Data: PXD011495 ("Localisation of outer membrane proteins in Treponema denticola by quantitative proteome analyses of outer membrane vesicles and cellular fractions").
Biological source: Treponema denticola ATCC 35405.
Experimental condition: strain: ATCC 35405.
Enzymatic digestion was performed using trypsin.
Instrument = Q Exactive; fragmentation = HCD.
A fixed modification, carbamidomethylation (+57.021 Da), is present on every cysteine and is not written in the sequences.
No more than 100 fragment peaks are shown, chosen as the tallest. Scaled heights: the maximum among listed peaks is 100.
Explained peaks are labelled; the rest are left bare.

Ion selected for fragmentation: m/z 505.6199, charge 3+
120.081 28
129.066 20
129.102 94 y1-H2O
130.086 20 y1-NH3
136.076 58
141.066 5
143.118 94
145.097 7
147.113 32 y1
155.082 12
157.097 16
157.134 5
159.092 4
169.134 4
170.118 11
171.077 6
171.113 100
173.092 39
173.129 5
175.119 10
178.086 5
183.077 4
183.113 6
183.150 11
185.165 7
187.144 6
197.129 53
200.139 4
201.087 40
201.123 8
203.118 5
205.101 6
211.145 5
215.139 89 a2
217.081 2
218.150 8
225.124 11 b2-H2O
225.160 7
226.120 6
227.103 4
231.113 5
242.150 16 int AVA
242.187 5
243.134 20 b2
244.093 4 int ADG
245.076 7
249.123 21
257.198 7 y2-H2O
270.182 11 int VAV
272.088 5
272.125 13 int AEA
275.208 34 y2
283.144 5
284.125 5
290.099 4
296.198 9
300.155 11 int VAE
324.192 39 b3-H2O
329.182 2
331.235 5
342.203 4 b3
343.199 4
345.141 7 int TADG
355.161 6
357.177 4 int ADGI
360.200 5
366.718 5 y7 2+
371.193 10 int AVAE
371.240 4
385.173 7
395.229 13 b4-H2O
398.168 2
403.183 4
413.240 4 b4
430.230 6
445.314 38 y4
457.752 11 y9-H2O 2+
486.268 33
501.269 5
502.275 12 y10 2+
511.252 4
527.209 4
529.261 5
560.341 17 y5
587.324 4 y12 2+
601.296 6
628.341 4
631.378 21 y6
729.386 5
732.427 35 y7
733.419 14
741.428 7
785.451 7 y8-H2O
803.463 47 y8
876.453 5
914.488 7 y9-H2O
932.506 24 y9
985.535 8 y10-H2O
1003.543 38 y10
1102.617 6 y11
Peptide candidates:
1. EIVAVAEATADGIKK - very high
Modified residues: none
Calculated mass: 1513.8352 Da
Explained intensity: 47%
Backbone bonds with an ion: 12 of 14
Source protein: SPFH domain/Band 7 family protein (TDE_0704, Q73PU2)
Location: 234-248
Organism: Treponema denticola